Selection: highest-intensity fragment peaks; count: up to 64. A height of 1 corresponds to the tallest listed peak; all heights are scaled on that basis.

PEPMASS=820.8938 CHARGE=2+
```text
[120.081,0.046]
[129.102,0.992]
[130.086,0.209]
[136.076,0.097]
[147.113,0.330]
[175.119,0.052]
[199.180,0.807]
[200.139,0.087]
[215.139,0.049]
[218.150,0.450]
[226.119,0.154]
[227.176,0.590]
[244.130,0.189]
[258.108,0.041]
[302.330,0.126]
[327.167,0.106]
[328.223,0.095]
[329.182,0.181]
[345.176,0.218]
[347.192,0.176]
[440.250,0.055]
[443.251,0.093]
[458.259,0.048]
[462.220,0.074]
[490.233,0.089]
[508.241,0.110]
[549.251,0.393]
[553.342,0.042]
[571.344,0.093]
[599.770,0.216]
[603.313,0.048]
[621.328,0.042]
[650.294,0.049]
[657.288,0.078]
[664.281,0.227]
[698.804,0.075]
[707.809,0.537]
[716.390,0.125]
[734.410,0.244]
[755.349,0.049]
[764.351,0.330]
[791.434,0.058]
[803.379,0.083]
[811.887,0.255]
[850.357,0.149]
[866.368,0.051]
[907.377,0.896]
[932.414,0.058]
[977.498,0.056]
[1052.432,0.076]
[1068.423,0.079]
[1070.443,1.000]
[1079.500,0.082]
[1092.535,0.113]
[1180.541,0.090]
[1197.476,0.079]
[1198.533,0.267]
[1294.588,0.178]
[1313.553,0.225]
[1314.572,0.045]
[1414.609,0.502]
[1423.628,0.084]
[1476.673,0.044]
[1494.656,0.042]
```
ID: ILTDKYGWDSDEAK
Conf.: 0.99
Mods: none | Elemental formula: C73H109N17O26 | Theoretical neutral mass: 1639.7730 Da | Precursor mass error: +0.0 ppm | Intensity explained: 89% | Protein: Protein Translation Elongation factor 2 (EF-2) (QR46_1356, A0A132NX19) | Residues: 670-683 | Measured neutral mass: 1639.773 Da
Matched peaks:
147.113 y1
218.150 y2
347.192 y3
462.220 y4
549.251 y5
664.281 y6
850.357 y7
907.377 y8
1070.443 y9
1198.533 y10
599.770 y10^2+
1313.553 y11
657.288 y11^2+
1414.609 y12
707.809 y12^2+
764.351 y13^2+
227.176 b2
328.223 b3
443.251 b4
571.344 b5
734.410 b6
791.434 b7
977.498 b8
1092.535 b9
1294.588 b11
1423.628 b12
129.102 y1-H2O
130.086 y1-NH3
200.139 y2-H2O
329.182 y3-H2O
1052.432 y9-H2O
698.804 y12-H2O^2+
755.349 y13-H2O^2+
716.390 b6-H2O
1476.673 b13-H2O
199.180 a2
811.887 p-H2O^2+
215.139 int. LT
244.130 int. DK
327.167 int. TDK-H2O
345.176 int. TDK
458.259 int. LTDK
508.241 int. TDKY
136.076 imm. Y

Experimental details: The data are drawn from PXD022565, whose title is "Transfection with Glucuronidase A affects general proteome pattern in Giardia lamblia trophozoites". Material from Giardia duodenalis assemblage B was analysed. The study tests how stable transfection with a plasmid expressing a foreign gene (E. coli glucuronidase A, GusA, with a puromycin resistance marker) changes the whole proteome of Giardia lamblia WBC6 trophozoites. Untransfected and GusA-transfected trophozoites were compared by label-free shotgun proteomics with three biological replicates each and three repeat injections. The sample: strain: WBC6; material: trophozoites; genotype: wild type (untransfected); medium: modified TYI-S-33. The enzyme used for digestion was trypsin. Spectra were recorded on Q Exactive HF using HCD fragmentation.